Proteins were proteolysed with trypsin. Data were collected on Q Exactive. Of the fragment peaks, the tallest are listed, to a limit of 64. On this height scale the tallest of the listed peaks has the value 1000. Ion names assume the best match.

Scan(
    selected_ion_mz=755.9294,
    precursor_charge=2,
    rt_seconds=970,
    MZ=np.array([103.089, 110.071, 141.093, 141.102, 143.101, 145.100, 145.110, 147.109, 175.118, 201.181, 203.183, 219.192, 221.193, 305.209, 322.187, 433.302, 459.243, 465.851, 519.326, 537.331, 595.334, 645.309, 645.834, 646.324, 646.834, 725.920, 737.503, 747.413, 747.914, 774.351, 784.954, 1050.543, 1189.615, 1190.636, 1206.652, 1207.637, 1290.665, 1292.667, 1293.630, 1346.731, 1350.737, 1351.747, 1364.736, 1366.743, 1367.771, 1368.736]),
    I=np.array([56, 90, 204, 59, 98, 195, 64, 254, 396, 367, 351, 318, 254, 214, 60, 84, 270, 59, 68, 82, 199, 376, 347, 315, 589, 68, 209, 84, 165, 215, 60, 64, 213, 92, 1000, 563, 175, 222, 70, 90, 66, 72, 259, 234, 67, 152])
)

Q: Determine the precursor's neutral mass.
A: Using (m/z − 1.00728) × 2, the mass is 1509.844 Da.

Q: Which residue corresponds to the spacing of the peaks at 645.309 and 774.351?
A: Peak-to-peak difference 129.042; matches glutamate (E), residue mass 129.043.

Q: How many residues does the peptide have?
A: A total of 7 residues.

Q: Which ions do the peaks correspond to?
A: 110.07 immonium H, 175.12 y1, 305.21 tag ion, 322.19 y2, 459.24 y3, 595.33 b5^2, 645.31 y5, 737.50 b1, 747.41 precursor-17^2, 774.35 y6

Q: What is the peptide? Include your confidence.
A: (itraq8)-K(itraq8)EGEHFR
Probability correct: 95%

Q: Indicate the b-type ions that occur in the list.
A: b1 and b5.

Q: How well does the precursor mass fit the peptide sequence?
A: Referenced to the computed m/z of 755.9329, the error is -4.7 ppm.